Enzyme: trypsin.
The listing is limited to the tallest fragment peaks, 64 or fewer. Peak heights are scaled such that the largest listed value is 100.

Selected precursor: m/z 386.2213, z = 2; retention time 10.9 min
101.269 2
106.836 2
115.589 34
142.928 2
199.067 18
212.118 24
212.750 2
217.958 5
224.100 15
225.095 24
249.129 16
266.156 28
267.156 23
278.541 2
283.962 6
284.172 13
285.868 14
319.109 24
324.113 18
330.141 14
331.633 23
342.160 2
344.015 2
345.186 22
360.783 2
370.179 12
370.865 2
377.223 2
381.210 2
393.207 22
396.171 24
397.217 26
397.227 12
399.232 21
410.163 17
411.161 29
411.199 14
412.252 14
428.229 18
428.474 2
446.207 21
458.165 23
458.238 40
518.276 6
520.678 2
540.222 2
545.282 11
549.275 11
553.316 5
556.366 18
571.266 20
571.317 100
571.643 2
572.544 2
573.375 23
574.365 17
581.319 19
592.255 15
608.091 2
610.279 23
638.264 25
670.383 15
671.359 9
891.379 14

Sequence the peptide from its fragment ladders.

Since the precursor at m/z 386.2213 has charge 2+, its neutral mass is 770.428 Da.

y ladder as read from the C-terminus, with water plus a proton (19.018) as the base:
y2 284.172: +265.154 = a mass that would fit H + K
y4 458.238: +174.066 = perhaps S + S
y5 571.317: +113.079 = L/I
y6 670.383: +99.066 = V
Last y ion to MH+: 101.05 = T

Together the steps give TVL{174.066}{265.154}, with each open stretch written as its mass. L stands for leucine or isoleucine, which have the same mass.

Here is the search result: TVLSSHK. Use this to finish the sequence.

SS accounts for the 174.066 gap (calc. 174.064).
HK accounts for the 265.154 gap (calc. 265.154).
Calculated mass 770.429 Da; observed 770.428 Da.

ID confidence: probable
Explained peaks: {"y2": 284.172, "precursor-H2O++": 377.223, "y4": 458.238, "y5-H2O": 553.316, "y5": 571.317, "y6": 670.383}